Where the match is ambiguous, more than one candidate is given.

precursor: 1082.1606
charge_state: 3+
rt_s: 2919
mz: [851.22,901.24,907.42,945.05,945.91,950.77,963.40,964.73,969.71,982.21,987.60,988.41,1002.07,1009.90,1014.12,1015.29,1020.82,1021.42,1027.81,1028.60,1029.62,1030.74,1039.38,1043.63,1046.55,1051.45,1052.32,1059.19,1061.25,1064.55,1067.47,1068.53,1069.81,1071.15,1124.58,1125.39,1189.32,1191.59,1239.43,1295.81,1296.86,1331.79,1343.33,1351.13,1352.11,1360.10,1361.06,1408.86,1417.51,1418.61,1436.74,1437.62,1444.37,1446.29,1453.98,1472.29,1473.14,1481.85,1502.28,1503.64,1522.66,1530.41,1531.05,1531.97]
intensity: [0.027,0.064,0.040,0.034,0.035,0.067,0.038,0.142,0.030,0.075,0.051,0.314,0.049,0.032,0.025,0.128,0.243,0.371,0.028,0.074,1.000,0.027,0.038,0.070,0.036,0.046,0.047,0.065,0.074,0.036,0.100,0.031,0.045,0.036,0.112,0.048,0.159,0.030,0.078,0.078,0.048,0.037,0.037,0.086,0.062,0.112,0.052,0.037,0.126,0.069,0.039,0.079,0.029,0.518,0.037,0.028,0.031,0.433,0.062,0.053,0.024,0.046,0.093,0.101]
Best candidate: AIVAGDQNVEYK[Carbamidomethyl]GTVWHKDC[Carbamidomethyl]FTC[Carbamidomethyl]SNC[Carbamidomethyl]K - speculative; or AIVAGDQNVEYKGTVWH[Carbamidomethyl]KDC[Carbamidomethyl]FTC[Carbamidomethyl]SNC[Carbamidomethyl]K - speculative
Same sequence; the site is what is uncertain.
Interpreted peaks (best match):
y25³⁺	1020.82
y17²⁺	1124.58
y18²⁺	1189.32
y22²⁺	1417.51
b14	1503.64
y25²⁺	1531.05

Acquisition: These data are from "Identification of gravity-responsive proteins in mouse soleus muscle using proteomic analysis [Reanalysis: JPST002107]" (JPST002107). The sample is from Mus musculus. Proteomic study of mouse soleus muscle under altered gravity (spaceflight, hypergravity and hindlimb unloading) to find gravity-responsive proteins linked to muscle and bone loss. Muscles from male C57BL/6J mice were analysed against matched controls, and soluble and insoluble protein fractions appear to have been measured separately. Enzyme used for proteolysis: trypsin. Instrument = LTQ Orbitrap Elite; fragmentation = CID. Fragments were measured at unit resolution, so match them within 0.5 m/z.